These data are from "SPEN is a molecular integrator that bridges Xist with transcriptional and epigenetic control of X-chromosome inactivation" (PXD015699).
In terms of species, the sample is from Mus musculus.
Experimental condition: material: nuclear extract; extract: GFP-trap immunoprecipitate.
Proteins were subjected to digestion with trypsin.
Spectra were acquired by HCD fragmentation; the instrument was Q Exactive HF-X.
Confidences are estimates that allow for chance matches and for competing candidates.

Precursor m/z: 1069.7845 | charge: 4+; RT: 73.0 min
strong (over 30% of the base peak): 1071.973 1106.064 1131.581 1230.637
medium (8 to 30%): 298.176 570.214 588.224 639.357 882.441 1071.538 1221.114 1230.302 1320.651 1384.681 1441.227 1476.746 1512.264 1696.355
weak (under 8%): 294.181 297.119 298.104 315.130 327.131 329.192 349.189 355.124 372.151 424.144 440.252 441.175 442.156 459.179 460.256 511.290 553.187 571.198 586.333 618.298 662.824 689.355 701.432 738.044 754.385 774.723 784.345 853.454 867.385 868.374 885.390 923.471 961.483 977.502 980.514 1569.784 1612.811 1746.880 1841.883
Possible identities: {"QDAGSEPVTPASLAALQSDVQPVGHDYVEEVRNDEGKVIR": "90%"}
Neutral mass: 4275.109 Da
Order taken from the database: Q1-A3, P7-V8, P10-L13, S18-Q21, P22-D26, Y27-D34, E35-R40
Peak annotations:
701.43,y6
853.45,y14²⁺
1106.06,y19²⁺
1320.65,y23²⁺
1384.68,y24²⁺
923.47,y24³⁺
1441.23,y25²⁺
1476.75,y26²⁺
1512.26,y27²⁺
1696.36,y31²⁺
1746.88,y32²⁺
1230.30,y34³⁺
315.13,b3
372.15,b4
459.18,b5
588.22,b6
784.35,b8
885.39,b9
297.12,b3-H2O
298.10,b3-NH3
355.12,b4-NH3
441.18,b5-H2O
442.16,b5-NH3
570.21,b6-H2O
571.20,b6-NH3
867.39,b9-H2O
868.37,b9-NH3
298.18,int PVT
440.25,int PASLA
511.29,int PASLAA
1230.64,y34³⁺ iso1